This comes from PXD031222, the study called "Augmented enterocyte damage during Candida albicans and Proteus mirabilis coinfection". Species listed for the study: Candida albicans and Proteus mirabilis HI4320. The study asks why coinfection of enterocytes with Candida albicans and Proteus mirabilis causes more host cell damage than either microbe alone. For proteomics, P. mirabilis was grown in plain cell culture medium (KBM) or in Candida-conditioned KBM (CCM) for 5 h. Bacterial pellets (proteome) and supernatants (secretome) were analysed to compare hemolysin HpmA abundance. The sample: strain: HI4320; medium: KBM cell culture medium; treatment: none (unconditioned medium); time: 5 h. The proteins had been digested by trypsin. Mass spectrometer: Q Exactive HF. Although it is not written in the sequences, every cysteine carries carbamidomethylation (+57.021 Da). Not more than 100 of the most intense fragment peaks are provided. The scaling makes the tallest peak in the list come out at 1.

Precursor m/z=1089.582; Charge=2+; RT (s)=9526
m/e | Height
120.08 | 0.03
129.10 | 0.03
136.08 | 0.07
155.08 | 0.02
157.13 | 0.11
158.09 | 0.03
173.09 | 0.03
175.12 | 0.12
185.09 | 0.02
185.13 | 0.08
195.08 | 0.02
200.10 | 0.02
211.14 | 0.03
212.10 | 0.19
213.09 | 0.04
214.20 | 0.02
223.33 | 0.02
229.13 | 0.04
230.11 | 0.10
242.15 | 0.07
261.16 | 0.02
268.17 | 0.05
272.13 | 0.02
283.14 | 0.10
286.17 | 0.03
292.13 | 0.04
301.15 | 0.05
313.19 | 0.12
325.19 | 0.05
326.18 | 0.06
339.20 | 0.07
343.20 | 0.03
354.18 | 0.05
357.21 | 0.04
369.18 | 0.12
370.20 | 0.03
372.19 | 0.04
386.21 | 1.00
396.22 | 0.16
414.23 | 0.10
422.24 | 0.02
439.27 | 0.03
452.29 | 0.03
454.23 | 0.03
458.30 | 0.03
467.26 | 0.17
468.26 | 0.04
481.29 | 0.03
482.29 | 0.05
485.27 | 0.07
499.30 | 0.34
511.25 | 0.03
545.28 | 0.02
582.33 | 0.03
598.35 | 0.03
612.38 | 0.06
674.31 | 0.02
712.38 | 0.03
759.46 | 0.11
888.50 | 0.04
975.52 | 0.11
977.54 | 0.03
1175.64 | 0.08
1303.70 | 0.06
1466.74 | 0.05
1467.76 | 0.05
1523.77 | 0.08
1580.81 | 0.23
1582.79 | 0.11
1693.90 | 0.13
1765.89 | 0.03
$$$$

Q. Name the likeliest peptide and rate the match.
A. AIQTALGGYQSISEFILPGGR
Certainty: near certain

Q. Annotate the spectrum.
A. 386.21 (y4) | 499.30 (y5) | 1580.81 (y15) | 212.10 (internal PGG) | 467.26 (b5-H2O) | 396.22 (b4-H2O) | 1693.90 (y16) | 369.18 (y4-NH3) | 313.19 (b3) | 175.12 (y1) | 975.52 (y9) | 759.46 (y7) | 157.13 (a2) | 414.23 (b4) | 230.11 (internal QT) | 283.14 (internal QTA-H2O) | 185.13 (b2) | 1523.77 (y14) | 1175.64 (y11) | 242.15 (internal IQ) | 485.27 (b5) | 136.08 (immonium Y) | 1303.70 (y12) | 612.38 (y6) | 301.15 (internal QTA) | 325.19 (internal LPGG) | 268.17 (internal LPG) | 888.50 (y8) | 292.13 (internal YQ) | 158.09 (y1-NH3) | 286.17 (internal TAL) | 120.08 (immonium F) | 343.20 (internal IQT) | 173.09 (internal TA) | 598.35 (b6) | 211.14 (internal LP) | 155.08 (internal PG) | 272.13 (y3-NH3) | 261.16 (internal FI)

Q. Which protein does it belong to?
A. Glutamate-pyruvate aminotransferase AlaA (PMI1765, B4EZD3, Proteus mirabilis), residues 285 to 305.

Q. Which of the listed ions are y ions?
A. y1, y4, y5, y6, y7, y8, y9, y11, y12, y14, y15 and y16.

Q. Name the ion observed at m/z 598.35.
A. m/z 598.35 is b6: the first 6 residues (AIQTAL), charge 1+.

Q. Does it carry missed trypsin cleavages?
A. Zero missed sites.